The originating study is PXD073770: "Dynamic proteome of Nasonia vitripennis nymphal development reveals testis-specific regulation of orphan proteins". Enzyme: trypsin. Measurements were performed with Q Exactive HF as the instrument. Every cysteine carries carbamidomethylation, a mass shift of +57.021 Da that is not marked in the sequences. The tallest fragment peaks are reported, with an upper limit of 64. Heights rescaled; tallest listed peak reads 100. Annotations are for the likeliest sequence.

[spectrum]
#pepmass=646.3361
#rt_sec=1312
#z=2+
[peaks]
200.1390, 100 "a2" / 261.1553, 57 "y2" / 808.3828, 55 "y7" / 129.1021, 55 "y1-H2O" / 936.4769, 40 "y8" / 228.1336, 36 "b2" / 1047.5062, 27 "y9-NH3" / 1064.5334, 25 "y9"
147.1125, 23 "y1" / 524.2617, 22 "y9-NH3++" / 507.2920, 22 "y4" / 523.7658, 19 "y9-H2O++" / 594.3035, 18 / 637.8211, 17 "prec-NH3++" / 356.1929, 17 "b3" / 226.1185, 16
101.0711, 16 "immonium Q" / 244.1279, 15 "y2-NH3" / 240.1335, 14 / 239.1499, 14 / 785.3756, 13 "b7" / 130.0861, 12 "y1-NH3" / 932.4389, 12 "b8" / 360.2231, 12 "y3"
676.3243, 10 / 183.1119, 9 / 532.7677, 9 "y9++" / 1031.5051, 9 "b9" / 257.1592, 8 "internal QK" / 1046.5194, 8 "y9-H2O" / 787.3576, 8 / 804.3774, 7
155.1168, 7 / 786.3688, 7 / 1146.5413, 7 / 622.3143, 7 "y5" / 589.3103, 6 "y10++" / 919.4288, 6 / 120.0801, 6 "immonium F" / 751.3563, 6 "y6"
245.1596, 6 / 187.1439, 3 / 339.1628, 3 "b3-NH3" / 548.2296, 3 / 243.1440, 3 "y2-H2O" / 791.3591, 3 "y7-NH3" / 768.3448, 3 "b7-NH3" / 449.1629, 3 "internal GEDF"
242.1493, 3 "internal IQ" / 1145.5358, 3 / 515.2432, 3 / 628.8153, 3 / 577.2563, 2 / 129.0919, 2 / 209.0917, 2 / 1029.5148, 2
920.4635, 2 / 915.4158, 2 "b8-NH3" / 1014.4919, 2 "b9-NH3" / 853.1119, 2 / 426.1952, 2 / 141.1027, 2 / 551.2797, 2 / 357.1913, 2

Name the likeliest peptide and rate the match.
NIQKGEDFVNK
Estimated probability: 0.99

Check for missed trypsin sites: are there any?
1 (after K4).

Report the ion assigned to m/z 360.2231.
mz=360.2231; ion=y3; description=the last 3 residues (VNK), charge 1+

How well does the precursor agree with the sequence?
The calculated m/z is 646.3357, so the error is +0.6 ppm.

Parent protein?
Malate dehydrogenase (A0A7M7Q803), residues 329 to 339.